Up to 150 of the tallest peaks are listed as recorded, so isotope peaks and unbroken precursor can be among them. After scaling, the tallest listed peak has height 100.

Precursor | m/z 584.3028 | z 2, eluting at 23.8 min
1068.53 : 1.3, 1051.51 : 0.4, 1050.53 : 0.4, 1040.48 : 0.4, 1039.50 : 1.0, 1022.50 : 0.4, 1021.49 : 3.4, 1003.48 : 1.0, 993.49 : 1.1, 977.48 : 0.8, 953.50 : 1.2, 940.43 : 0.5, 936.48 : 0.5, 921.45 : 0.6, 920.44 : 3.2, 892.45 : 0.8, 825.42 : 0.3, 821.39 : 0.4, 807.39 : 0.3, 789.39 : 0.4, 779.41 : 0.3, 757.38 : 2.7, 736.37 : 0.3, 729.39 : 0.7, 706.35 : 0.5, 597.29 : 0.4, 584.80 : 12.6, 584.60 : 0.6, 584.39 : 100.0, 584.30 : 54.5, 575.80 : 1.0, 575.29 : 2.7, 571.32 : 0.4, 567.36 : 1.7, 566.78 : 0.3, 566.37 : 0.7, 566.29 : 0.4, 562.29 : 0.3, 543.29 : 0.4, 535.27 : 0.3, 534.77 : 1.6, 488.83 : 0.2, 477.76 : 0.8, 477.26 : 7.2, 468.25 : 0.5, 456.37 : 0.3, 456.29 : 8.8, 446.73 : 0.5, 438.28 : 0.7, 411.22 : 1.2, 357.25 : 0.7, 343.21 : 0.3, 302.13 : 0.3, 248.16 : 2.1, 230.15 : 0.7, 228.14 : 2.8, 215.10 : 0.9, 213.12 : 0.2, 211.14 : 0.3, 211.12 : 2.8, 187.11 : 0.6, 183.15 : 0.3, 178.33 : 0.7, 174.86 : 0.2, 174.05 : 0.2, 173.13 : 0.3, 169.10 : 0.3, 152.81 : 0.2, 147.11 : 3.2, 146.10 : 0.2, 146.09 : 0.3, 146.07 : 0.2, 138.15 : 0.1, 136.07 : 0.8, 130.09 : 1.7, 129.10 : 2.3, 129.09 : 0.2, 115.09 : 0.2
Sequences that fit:
#1 VDSLRGEYTK - 99%
Calculated monoisotopic mass: 1166.5932 Da | Error: -1.8 ppm | Share of listed intensity explained: 46% | Bonds covered: 7 of 9 | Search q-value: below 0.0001 | Peptide ends: one end was not made by the enzyme | Order not fixed by the main ion series: L4-R5, G6-E7
Marked peaks: [(129.10, "y1-H2O"), (130.09, "y1-NH3"), (136.07, "Imm-Y"), (147.11, "y1"), (187.11, "a2"), (215.10, "b2"), (230.15, "y2-H2O"), (248.16, "y2"), (302.13, "b3"), (411.22, "y3"), (468.25, "y8-H2O^2"), (477.26, "y8^2"), (477.76, "y8^2+i"), (534.77, "y9^2"), (535.27, "y9^2+i"), (571.32, "b5"), (575.29, "precursor-H2O^2"), (575.80, "precursor-H2O^2+i"), (584.30, "precursor^2"), (584.80, "precursor^2+i"), (597.29, "y5"), (729.39, "a7"), (757.38, "b7"), (892.45, "a8"), (920.44, "b8"), (921.45, "b8+i"), (936.48, "y8-NH3"), (953.50, "y8"), (993.49, "a9"), (1003.48, "b9-H2O"), (1021.49, "b9"), (1022.50, "b9+i"), (1068.53, "y9")]

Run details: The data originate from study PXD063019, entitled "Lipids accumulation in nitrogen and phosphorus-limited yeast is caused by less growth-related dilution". Organisms in this study: Yarrowia lipolytica and Rhodotorula toruloides. Conditions of this sample: strain: IFO0880; material: cells; method: label-free data-dependent acquisition, Orbitrap Fusion Lumos. The proteins underwent trypsin digestion. Fragmented by HCD.